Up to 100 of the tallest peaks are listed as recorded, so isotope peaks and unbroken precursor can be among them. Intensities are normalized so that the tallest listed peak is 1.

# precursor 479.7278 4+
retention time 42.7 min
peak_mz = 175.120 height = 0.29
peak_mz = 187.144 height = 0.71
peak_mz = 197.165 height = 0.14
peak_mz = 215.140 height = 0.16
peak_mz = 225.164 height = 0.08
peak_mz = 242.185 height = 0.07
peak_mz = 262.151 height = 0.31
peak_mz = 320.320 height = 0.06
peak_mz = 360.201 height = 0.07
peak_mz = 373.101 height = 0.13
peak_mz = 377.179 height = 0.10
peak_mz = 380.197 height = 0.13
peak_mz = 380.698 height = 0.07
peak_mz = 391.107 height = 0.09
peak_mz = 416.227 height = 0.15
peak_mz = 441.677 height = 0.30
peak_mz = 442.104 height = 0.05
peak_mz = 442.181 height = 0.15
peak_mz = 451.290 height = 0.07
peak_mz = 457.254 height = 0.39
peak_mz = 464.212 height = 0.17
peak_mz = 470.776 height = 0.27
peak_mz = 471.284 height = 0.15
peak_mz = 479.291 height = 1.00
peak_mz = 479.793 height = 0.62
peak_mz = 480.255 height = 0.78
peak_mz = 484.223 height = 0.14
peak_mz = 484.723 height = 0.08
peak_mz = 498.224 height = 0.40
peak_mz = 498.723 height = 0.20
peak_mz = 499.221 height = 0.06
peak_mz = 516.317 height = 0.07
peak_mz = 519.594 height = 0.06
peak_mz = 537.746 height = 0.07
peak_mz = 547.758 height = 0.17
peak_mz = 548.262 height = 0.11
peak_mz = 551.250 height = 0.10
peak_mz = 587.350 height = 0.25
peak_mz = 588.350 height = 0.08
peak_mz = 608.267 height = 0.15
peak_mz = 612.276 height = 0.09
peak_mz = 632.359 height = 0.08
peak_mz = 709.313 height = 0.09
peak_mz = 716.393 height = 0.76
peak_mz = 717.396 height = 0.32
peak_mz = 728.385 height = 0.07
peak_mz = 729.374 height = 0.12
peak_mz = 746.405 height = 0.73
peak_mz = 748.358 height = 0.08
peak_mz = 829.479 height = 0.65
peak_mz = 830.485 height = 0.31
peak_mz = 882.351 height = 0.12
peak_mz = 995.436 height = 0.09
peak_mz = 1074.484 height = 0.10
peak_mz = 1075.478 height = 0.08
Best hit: YNHSHDQLVLTGSSDSR
Assignment confidence: 99%
Chemical formula: C79H122N26O30
Precursor error: +0.0 ppm
Backbone bonds with an ion: 10 of 16
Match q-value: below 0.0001
Source protein: EARP and GARP complex-interacting protein 1 (Eipr1, Q8K0G5)
Taxon: Mus musculus
Neutral mass: 1914.882 Da
Order taken from the database: Y1-Q7
Peak annotations: 175.120 [y1+]; 262.151 [y2+]; 377.179 [y3+]; 441.677 [b7++]; 442.181 [b7++ isotope]; 464.212 [y4+]; 498.224 [b8++]; 498.723 [b8++ isotope]; 499.221 [b8++ 2nd isotope]; 547.758 [b9++]; 548.262 [b9++ isotope]; 551.250 [y5+]; 608.267 [y6+]; 709.313 [y7+]; 882.351 [b7+]; 995.436 [b8+]

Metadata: The sample material stems from Mus musculus. Protein digestion was performed with trypsin. Peptides were fragmented with HCD and the spectra were recorded on Orbitrap Exploris 480.